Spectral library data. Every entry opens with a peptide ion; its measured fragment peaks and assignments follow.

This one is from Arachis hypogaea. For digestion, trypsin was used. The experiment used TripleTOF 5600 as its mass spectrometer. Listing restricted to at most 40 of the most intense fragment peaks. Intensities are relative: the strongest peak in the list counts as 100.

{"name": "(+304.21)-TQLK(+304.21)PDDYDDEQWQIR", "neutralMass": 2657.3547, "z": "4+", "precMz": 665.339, "mass": [159.094,824.414,872.458,201.183,602.338,1079.701,872.433,937.507,468.275,328.116,305.212,272.173,219.196,730.416,175.120,143.105,534.311,110.074,800.468,1059.538,602.365,872.485,145.107,696.364,416.255,570.335,785.455,136.076,288.206,824.444,647.398,1015.548,785.429,130.067,968.601,388.247,937.483,161.113,499.293,343.210], "rel_int": [100,77,74,70,63,60,56,53,51,50,46,45,44,42,40,40,38,38,36,34,33,33,32,32,30,30,30,30,30,30,29,29,28,28,28,27,27,27,27,27], "ion": ["imm(W)","","","","y4","b4","","","","","tag ion","","","","y1","","b2","","","","","","","","y3","","","imm(Y)","y2","","b3","","b8++","","","","","","",""]}
Conf.: 99%